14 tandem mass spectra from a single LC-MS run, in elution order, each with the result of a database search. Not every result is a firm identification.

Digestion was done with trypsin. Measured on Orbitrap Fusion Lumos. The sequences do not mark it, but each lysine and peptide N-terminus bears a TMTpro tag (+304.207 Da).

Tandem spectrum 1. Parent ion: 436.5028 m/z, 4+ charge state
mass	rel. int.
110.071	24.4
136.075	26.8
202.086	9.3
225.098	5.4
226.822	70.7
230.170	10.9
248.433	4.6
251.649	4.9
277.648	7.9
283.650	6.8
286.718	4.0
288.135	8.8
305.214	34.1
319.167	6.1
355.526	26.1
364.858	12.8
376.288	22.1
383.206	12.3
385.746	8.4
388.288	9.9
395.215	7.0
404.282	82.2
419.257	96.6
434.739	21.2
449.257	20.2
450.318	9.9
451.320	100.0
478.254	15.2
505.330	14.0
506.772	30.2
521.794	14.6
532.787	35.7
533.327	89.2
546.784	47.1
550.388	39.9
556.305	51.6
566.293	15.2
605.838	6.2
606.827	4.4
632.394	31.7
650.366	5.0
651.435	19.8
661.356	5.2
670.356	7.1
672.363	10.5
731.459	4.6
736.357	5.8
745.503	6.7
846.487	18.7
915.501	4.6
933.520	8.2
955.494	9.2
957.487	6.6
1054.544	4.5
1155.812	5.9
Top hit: unknown

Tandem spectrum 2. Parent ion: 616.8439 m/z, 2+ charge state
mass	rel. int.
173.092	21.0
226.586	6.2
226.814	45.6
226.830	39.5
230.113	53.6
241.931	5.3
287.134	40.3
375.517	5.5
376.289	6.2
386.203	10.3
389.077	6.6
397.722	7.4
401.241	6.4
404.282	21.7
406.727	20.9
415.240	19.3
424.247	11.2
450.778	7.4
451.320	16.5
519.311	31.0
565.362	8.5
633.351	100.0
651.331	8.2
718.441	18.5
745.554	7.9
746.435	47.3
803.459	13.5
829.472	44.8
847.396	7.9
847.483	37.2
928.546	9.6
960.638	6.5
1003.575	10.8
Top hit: VDNLTVGGT(-h2o)A
Confidence in the match: strong, 85%
Error: -0.0 ppm
Peak identities: y2+ 173.09, y3+ 230.11, y4+ 287.13, a1+ 376.29, y5+ 386.20, b1+ 404.28, b2+ 519.31, b3+ 633.35, a4+ 718.44, b4+ 746.44, b5-H2O+ 829.47, b5+ 847.48, b6-H2O+ 928.55, b7+ 1003.58

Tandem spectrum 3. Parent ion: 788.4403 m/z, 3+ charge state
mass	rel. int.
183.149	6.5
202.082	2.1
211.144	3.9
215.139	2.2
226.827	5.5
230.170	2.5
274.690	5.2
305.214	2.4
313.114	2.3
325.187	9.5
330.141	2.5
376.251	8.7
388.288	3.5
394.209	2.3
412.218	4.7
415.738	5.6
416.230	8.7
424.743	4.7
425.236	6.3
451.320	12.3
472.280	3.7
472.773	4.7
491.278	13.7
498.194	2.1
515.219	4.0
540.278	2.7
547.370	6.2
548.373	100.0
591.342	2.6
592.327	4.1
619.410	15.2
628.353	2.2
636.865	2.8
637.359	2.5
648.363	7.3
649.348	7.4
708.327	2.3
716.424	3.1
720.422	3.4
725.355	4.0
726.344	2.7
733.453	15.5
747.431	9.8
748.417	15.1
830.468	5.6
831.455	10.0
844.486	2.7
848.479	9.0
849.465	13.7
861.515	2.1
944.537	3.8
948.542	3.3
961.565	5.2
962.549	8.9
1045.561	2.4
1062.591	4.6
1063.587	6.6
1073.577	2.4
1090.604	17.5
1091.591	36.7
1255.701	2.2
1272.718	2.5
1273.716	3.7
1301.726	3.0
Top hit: AN(deam)TGVTLEPINSQNAPK
Confidence in the match: very strong, 99%
Error: +0.1 ppm
Peak identities: int(PI-CO) 183.15, int(NS) 202.08, int(PI) 211.14, int(TL) 215.14, y2++ 274.69, tag ion 305.21, int(PIN) 325.19, int(NSQ) 330.14, b1+ 376.25, int(PINS) 412.22, y1+ 451.32, b2+ 491.28, int(PINSQ) 540.28, y2+ 548.37, b3+ 592.33, y3+ 619.41, y9-NH3++ 628.35, y9++ 636.87, b4+ 649.35, y4-NH3+ 716.42, a5+ 720.42, y4+ 733.45, b5+ 748.42, b6-H2O+ 831.46, y5-NH3+ 844.49, b6+ 849.47, y5+ 861.52, b7-H2O+ 944.54, y6+ 948.54, b7+ 962.55, y7-NH3+ 1045.56, y7+ 1062.59, b8-H2O+ 1073.58, b8+ 1091.59, y9-NH3+ 1255.70, y9+ 1272.72, y9+ 13C 1273.72, b10+ 1301.73

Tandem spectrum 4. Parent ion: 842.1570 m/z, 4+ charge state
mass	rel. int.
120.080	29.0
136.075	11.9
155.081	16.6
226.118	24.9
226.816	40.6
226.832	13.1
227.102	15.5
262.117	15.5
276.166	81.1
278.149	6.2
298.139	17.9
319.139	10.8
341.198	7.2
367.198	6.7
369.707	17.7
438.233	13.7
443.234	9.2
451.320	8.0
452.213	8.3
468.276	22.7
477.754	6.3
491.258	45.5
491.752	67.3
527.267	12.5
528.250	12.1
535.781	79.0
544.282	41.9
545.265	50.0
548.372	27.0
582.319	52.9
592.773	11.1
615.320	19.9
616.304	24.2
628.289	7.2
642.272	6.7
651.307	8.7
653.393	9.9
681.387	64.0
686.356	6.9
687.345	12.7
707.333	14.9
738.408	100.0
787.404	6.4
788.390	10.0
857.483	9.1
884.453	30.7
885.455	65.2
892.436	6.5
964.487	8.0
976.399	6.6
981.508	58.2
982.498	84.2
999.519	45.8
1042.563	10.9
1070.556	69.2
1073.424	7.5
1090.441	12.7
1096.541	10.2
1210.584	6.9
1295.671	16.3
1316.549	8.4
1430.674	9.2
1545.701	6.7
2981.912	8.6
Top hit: YNVGFNAPGAPEAGATNGYNNPPTAAPGN(deam)TR
Confidence in the match: weak, 55%
Other candidates: YNVGFNAPGAPEAGATNGYNN(deam)PPTAAPGNTR [very weak, 35%]
These differ only in where the modification sits.
Organism: Bdellovibrio bacteriovorus
Peak identities (first sequence): immonium F 120.08, immonium Y 136.08, int(PG) 155.08, int(APG) 226.12, int(PE) 227.10, int(FN) 262.12, y2+ 276.17, int(APE) 298.14, int(GFN) 319.14, int(PPTA) 367.20, int(PPTAA) 438.23, int(PGAPE) 452.21, b1+ 468.28, y10++ 491.75, y5+ 545.27, b2+ 582.32, y6+ 616.30, a3+ 653.39, b3+ 681.39, y7+ 687.35, y14-NH3++ 707.33, b4+ 738.41, y8+ 788.39, y9+ 885.46, y10-H2O+ 964.49, b6-H2O+ 981.51, y10+ 982.50, b6+ 999.52, a7+ 1042.56, b7+ 1070.56, y11+ 1096.54, y12+ 1210.58, b10+ 1295.67, y14+ 1430.67

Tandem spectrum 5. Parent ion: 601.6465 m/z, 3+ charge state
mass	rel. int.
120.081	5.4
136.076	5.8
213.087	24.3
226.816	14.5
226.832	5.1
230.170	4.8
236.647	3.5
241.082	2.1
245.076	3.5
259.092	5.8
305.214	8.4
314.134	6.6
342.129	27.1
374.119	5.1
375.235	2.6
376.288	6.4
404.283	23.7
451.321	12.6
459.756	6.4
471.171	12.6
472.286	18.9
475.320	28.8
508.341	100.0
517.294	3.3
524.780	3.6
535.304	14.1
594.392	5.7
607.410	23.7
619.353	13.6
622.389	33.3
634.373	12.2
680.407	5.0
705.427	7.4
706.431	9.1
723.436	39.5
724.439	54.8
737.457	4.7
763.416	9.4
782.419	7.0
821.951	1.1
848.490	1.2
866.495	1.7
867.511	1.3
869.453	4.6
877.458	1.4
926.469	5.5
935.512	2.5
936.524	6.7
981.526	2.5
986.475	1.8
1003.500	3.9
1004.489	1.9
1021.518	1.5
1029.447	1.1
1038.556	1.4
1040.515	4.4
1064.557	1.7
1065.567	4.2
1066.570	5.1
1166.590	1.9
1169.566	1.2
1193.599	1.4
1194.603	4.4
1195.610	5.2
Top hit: ETVENGSYFPLSR
Confidence in the match: very strong, 99%
Error: +0.3 ppm
Organism: Bdellovibrio bacteriovorus
Peak identities: immonium F 120.08, immonium Y 136.08, y4++ 236.65, tag ion 305.21, y3+ 375.24, y4+ 472.29, b2-H2O+ 517.29, b2+ 535.30, y5+ 619.35, b3+ 634.37, b4+ 763.42, y6+ 782.42, y7+ 869.45, b5+ 877.46, y8+ 926.47, b7-H2O+ 1003.50, b7-NH3+ 1004.49, b7+ 1021.52, y9+ 1040.52, y10+ 1169.57

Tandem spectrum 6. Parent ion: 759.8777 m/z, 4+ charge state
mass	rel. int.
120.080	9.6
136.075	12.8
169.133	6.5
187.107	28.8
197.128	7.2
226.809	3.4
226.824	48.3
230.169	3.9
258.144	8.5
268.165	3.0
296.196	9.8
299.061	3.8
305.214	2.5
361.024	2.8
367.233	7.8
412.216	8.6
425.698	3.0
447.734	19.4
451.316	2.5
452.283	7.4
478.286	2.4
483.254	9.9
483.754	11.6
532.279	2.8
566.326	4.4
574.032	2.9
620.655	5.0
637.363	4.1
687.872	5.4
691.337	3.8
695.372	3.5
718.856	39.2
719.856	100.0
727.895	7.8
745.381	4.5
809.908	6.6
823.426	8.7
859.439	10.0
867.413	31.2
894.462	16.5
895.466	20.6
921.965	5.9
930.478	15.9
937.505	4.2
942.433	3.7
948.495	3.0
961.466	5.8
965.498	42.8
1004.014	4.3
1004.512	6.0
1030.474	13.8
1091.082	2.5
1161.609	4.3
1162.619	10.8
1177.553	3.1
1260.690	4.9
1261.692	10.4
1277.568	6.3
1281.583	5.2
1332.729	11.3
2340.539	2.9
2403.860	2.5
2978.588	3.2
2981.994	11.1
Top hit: FNQ(deam)GDYFAAVEDKNHSENVSR
Confidence in the match: strong, 95%
Error: -1.8 ppm
Peak identities: immonium F 120.08, immonium Y 136.08, tag ion 305.21, b1+ 452.28, b2+ 566.33, y14+++ 620.66, y9++ 687.87, y6+ 691.34, b3+ 695.37, y10++ 745.38, y11++ 809.91, y12++ 859.44, b5+ 867.41, y14-NH3++ 921.97, y14++ 930.48, y8+ 942.43, y15++ 1004.01, y15++ 13C 1004.51, b6+ 1030.47, b7+ 1177.55

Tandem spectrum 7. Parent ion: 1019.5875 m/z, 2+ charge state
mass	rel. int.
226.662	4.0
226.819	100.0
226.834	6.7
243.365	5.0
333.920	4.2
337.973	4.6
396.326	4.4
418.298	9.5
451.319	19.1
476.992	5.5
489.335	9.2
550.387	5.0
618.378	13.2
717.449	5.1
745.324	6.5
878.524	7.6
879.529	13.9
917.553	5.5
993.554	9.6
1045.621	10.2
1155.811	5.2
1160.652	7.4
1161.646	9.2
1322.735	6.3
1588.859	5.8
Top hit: LAEVSLQN(deam)GAEAVK
Confidence in the match: strong, 90%
Error: +0.1 ppm
Organism: Bdellovibrio bacteriovorus
Peak identities: b1+ 418.30, y1+ 451.32, b2+ 489.34, y2+ 550.39, b3+ 618.38, b4+ 717.45, y6+ 878.52, y7+ 993.55, b7+ 1045.62, b8+ 1160.65, b8+ 13C 1161.65

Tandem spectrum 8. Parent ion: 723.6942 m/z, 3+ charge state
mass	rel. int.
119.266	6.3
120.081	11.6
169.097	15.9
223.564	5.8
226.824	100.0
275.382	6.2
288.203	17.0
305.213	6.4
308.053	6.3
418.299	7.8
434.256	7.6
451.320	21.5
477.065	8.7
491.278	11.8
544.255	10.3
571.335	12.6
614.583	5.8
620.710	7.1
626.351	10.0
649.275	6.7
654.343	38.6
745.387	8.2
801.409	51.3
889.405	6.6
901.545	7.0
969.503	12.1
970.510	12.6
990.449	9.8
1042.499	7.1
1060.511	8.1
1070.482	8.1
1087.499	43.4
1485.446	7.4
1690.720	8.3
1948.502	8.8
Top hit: EGYFPALPTDS(fo)QQDLR
Confidence in the match: moderate, 80%
Peak identities: immonium F 120.08, int(PA) 169.10, y2+ 288.20, tag ion 305.21, b1+ 434.26, b2+ 491.28, y9++ 544.26, a3+ 626.35, b3+ 654.34, b4+ 801.41, y7+ 889.41, b6+ 969.50, b6+ 13C 970.51, y8+ 990.45, y9-NH3+ 1070.48, y9+ 1087.50

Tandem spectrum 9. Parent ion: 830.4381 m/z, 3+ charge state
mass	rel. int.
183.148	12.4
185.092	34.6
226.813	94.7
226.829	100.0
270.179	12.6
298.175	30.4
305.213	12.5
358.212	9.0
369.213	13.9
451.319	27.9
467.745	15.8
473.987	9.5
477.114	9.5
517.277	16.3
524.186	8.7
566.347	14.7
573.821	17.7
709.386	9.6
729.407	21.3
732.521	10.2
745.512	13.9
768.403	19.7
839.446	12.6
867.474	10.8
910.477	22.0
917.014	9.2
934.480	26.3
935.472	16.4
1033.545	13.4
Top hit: TNLEGDVLAQAYAADSS(fo)K
Confidence in the match: very weak, 35%
Peak identities: tag ion 305.21, y1+ 451.32, y2+ 566.35, y4+ 768.40, y5+ 839.45, y6+ 910.48, b6+ 934.48, b7+ 1033.55

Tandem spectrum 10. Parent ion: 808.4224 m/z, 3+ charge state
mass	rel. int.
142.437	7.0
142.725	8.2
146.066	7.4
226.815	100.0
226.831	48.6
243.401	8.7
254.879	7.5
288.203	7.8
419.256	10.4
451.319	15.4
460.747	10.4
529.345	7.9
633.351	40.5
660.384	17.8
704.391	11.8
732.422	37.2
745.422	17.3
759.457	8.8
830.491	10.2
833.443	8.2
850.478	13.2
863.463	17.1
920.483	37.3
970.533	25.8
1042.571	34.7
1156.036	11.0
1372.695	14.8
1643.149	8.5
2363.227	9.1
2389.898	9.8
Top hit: QAEVM(ox)GIGGTDPDAVMLIQR selected as M+2
Confidence in the match: weak, 60%
Other candidates: QAEVMGIGGTDP(ox)DAVMLIQR selected as M+2 [very weak, 25%]
These differ only in where the modification sits.
Organism: Bdellovibrio bacteriovorus
Peak identities (first sequence): y4+ 529.35, b3+ 633.35, y5+ 660.38, b4+ 732.42, y6+ 759.46, y7+ 830.49, y9+ 1042.57, y13+ 1372.70

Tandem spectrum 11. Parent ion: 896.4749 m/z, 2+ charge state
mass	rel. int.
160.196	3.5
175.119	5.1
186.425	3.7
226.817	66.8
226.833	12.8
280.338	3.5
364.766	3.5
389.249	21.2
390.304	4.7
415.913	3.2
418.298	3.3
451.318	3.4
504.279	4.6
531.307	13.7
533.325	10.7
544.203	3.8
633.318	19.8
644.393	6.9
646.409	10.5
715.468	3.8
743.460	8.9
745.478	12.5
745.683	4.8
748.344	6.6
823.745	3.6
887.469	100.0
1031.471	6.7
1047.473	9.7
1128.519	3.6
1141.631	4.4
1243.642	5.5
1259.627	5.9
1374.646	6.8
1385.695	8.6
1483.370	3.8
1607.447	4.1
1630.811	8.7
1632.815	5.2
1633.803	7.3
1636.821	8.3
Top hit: IDIVPW(ox)DEDITR
Confidence in the match: moderate, 65%
Other candidates: IDIVP(ox)WDEDITR [very weak, 5%]
These differ only in where the modification sits.
Peak identities (first sequence): y1+ 175.12, y3+ 389.25, a1+ 390.30, b1+ 418.30, y4+ 504.28, b2+ 533.33, int(PW(ox)DE) 544.20, y5+ 633.32, b3+ 646.41, b4+ 745.48, y6+ 748.34, precursor-H2O++ 887.47, y8+ 1047.47, y10+ 1259.63, y11+ 1374.65, b9-H2O+ 1385.70

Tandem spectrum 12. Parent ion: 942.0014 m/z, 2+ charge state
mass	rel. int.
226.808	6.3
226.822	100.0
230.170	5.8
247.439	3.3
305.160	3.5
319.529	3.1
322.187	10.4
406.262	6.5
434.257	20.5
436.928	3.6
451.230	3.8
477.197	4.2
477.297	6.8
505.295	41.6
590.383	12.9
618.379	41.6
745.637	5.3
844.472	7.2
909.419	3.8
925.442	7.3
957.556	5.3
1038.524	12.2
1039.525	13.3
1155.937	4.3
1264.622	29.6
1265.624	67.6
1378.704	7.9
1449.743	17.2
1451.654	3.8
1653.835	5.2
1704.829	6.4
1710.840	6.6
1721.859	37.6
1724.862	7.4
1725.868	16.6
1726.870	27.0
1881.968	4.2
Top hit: EAIPELPTFEEFR selected as M+1
Confidence in the match: very strong, 99%
Peak identities: y2-NH3+ 305.16, y2+ 322.19, a1+ 406.26, b1+ 434.26, y3+ 451.23, a2+ 477.30, b2+ 505.30, a3+ 590.38, b3+ 618.38, b5+ 844.47, y7+ 925.44, b6+ 957.56, y8+ 1038.52, y8+ 13C 1039.53, y10+ 1264.62, y10+ 13C 1265.62

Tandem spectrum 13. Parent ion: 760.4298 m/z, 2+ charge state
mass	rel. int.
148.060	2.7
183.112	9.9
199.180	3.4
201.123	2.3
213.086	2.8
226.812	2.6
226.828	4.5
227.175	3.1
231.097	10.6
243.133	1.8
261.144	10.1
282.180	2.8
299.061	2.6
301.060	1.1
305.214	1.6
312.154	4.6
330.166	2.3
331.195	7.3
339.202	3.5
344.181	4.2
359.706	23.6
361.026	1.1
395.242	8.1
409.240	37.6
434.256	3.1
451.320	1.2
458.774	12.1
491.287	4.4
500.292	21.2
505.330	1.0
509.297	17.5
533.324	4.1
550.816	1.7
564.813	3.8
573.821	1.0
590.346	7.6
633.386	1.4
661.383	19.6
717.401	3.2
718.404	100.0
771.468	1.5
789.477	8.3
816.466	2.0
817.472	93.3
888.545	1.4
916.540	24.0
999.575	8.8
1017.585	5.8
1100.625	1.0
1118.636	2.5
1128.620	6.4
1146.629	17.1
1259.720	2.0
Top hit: T(fo)VGAGVVTEILE
Confidence in the match: strong, 90%
Error: -1.0 ppm
Organism: Bdellovibrio bacteriovorus
Peak identities: y1+ 148.06, int(VT-H2O) 183.11, int(IL-CO) 199.18, int(VT) 201.12, int(TE-H2O) 213.09, int(IL) 227.18, int(TE) 231.10, y2-H2O+ 243.13, y2+ 261.14, tag ion 305.21, int(VTE-H2O) 312.15, int(VTE) 330.17, int(TEI) 344.18, b1+ 434.26, a2+ 505.33, b2+ 533.32, b3+ 590.35, a4+ 633.39, b4+ 661.38, b5+ 718.40, a6+ 789.48, b6+ 817.47, a7+ 888.55, b7+ 916.54, b8-H2O+ 999.58, b8+ 1017.59, a9+ 1118.64, b9-H2O+ 1128.62, b9+ 1146.63, b10+ 1259.72

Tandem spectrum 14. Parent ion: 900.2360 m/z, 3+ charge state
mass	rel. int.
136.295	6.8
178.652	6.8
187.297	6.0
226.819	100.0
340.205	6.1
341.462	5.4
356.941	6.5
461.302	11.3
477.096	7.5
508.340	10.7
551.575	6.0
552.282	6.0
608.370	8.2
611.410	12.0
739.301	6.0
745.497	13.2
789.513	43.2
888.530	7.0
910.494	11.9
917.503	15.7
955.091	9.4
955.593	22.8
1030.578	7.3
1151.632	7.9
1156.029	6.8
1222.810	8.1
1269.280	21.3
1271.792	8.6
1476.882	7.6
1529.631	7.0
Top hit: GVFSSQLQLLVKPIAGK selected as M+1
Confidence in the match: strong, 90%
Peak identities: b2+ 461.30, y2+ 508.34, b3+ 608.37, y6++ 611.41, y5+ 789.51, b6+ 910.49, b12++ 955.09, b12++ 13C 955.59, b8+ 1151.63, b11+ 1476.88